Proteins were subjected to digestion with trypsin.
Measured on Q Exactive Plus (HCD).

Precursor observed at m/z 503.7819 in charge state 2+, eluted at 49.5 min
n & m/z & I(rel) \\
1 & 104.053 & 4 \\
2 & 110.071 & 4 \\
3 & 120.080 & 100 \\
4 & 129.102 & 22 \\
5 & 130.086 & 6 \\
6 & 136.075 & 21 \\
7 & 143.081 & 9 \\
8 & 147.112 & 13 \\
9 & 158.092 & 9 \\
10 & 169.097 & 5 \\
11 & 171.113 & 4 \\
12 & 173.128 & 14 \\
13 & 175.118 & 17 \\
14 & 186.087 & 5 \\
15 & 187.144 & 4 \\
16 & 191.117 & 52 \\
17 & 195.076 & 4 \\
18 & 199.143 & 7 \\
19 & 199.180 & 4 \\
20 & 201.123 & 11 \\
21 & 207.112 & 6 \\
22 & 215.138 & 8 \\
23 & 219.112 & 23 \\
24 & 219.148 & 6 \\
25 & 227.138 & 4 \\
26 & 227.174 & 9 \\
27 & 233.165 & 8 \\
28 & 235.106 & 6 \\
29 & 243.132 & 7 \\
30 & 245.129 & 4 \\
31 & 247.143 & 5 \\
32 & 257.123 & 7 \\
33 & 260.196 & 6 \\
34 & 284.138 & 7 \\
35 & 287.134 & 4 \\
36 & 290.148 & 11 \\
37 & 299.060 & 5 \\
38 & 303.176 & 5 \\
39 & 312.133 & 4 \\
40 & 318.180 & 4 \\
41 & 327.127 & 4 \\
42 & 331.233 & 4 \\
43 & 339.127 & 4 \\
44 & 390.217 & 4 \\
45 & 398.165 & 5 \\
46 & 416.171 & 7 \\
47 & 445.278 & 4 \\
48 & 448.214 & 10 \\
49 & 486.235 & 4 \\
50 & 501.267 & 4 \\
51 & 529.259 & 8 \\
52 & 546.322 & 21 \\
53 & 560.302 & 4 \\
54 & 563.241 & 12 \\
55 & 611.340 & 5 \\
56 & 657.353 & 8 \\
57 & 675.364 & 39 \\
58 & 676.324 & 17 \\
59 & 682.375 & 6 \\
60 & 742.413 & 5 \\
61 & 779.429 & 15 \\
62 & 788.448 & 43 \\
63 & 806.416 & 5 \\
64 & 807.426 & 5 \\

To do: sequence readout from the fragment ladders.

The precursor sits at m/z 503.7819 with charge 2+, so the neutral mass is 1005.549 Da.

y ladder, read from the C-terminal end, beginning with water plus a proton (19.018):
y1 147.112: +128.094 = K
y2 260.196: +113.084 = L/I
y3 331.233: +71.037 = A
y4 445.278: +114.045 = N
y5 546.322: +101.044 = T
y6 675.364: +129.042 = E
y7 788.448: +113.084 = L/I
What is left from the last y ion to MH+: 218.11 = a gap, perhaps A + F

b series (read from the N-terminus; start 1.007, a proton):
b2 219.112: +218.105 = a gap, perhaps A + F
b 676.324: +457.212 = a gap that this step does not resolve
From the final b ion to the full peptide (MH+, water subtracted): 312.22 = maybe R + R

That gives [218.105 Da]LETNALK; these steps do not settle the rest. Any L could be I.

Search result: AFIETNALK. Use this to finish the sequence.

- AF: calculated 218.106, observed 218.105
The peptide's calculated mass is 1005.549 Da.

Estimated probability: 0.99
Explained peaks: imm(F) 120.080 | a2 191.117 | y7 788.448 | y6 675.364 | b2 219.112 | y1-H2O 129.102 | y5 546.322 | b6 676.324 | y1 147.112 | int(NA-CO) 158.092 | y6-H2O 657.353 | int(IE-CO) 215.138 | int(IE) 243.132 | y1-NH3 130.086 | y2 260.196 | int(NA) 186.087 | int(TNA) 287.134 | y3 331.233 | y4 445.278